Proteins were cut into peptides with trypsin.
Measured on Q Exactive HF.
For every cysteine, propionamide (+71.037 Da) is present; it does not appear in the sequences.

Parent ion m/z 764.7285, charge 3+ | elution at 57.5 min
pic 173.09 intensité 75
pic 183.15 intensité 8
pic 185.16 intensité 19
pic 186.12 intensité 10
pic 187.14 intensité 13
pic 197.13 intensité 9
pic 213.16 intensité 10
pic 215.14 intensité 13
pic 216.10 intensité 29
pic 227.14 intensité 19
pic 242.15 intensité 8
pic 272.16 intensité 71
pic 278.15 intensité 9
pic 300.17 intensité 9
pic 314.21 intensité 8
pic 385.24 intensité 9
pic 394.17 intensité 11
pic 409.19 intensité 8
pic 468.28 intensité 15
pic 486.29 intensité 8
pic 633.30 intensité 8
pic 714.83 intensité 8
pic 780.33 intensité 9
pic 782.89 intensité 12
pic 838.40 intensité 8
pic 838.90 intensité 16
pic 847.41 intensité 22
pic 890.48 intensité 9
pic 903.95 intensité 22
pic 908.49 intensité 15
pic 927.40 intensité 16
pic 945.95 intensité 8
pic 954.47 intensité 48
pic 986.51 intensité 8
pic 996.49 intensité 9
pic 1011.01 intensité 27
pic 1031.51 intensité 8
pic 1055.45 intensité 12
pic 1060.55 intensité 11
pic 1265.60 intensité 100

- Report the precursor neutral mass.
  It is 2291.164 Da, since (m/z − 1.00728) × 3 gives that value.

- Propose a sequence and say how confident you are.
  {"TAVITIENGKPIQFNEQMMK": "99%"}

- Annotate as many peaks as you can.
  [(173.09, "b2"), (185.16, "int(VI-CO)"), (186.12, "int(GK)"), (187.14, "int(IT-CO)"), (197.13, "int(IT-H2O)"), (213.16, "int(VI)"), (215.14, "int(IT)"), (242.15, "int(IQ)"), (272.16, "b3"), (278.15, "y2"), (300.17, "int(NGK)"), (314.21, "int(VIT)"), (385.24, "b4"), (409.19, "y3"), (468.28, "b5-H2O"), (486.29, "b5"), (633.30, "y10^2"), (780.33, "y6"), (782.89, "y13^2"), (838.40, "y14-H2O^2"), (838.90, "y14-NH3^2"), (847.41, "y14^2"), (903.95, "y15^2"), (927.40, "y7"), (945.95, "y16-NH3^2"), (954.47, "y16^2"), (1011.01, "y17^2"), (1055.45, "y8"), (1060.55, "y18^2"), (1265.60, "y10")]

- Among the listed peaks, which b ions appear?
  b2, b3, b4 and b5.

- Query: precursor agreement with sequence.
  Referenced to the computed m/z of 764.7291, the error is -0.7 ppm.

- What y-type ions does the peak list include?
  y2, y3, y6, y7, y8, y10, y13, y14, y15, y16, y17 and y18.